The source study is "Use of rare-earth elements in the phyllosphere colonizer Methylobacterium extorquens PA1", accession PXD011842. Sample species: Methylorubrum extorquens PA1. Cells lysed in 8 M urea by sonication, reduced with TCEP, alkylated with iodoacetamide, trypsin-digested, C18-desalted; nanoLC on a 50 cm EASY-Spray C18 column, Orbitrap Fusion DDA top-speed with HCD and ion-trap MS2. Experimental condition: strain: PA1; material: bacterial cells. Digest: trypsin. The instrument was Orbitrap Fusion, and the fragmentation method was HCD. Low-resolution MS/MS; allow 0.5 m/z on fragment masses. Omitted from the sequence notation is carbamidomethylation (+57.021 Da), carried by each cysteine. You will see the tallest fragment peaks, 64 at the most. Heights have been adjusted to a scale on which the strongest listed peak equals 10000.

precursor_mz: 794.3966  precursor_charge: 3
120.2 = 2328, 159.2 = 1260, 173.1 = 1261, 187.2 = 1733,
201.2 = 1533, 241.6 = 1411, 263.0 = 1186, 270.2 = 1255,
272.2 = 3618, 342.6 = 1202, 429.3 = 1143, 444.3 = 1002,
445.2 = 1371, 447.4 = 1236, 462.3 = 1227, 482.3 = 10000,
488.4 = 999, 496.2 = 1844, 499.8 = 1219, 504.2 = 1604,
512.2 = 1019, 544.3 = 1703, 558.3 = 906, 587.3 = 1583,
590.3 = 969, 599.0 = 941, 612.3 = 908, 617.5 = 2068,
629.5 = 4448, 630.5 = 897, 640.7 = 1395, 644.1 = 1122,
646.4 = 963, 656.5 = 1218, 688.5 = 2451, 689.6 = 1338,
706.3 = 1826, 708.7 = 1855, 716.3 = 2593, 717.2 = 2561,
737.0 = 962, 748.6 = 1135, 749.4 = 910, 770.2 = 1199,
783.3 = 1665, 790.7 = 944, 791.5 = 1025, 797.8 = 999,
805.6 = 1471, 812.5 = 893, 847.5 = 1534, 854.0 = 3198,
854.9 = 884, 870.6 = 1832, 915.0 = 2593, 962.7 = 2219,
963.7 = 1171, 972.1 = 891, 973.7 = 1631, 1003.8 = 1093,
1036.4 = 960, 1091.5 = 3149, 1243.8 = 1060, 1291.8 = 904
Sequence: FDVTVDQVSVTVEDMSFPLPR (0.99)
Modified residues: none | Molecular formula: C106H165N25O35S | Calculated monoisotopic mass: 2380.1621 Da | Explained intensity: 35% | Protein match: 4-hydroxy-3-methylbut-2-enyl diphosphate reductase (ispH, A0A1P8QTY5) | Position in protein: 312-332
What each peak is: 120.2 (immonium F), 263.0 (b(2)), 272.2 (y(2)), 445.2 (b(4)-H2O), 482.3 (y(4)), 544.3 (b(5)-H2O), 629.5 (y(5)), 630.5 (y(5) iso1), 716.3 (y(6)), 847.5 (y(7)), 962.7 (y(8)), 963.7 (y(8) iso1), 1091.5 (y(9)), 1291.8 (y(11))